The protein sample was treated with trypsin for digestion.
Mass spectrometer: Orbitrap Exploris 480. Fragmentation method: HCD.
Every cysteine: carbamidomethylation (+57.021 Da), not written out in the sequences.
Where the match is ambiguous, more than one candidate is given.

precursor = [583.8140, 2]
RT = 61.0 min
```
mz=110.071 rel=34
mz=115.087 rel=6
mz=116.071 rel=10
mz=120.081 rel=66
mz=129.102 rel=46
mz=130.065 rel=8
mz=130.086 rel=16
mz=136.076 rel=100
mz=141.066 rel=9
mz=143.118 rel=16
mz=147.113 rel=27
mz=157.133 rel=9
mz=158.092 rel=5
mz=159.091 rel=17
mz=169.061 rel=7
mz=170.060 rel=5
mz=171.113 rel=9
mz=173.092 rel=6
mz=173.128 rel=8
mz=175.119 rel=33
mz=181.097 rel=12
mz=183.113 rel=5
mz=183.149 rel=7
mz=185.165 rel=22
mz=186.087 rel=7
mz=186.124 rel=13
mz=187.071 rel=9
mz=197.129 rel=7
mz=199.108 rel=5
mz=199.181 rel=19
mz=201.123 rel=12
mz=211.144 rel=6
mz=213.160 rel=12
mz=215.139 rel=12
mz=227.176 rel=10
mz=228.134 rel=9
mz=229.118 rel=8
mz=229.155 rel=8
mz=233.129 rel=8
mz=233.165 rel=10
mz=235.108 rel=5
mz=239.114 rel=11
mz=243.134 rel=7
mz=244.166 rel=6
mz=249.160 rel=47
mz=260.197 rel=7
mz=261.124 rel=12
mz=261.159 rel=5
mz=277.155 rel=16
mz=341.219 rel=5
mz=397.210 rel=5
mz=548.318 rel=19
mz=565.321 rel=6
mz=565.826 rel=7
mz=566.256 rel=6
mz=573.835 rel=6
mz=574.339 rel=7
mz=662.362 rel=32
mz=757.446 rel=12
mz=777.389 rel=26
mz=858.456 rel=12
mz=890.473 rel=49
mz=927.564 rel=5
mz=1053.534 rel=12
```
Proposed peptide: LYLDNPYLR
Estimated confidence: almost certain, 99%
Other possibilities: n/a
Intensity explained: 35%
Bonds covered: 6 of 8
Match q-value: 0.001
Measured neutral mass: 1165.613 Da
Annotated peaks:
- 136.076: Imm-Y
- 158.092: y1-NH3
- 175.119: y1
- 249.160: a2
- 277.155: b2
- 548.318: y4
- 662.362: y5
- 777.389: y6
- 890.473: y7
- 1053.534: y8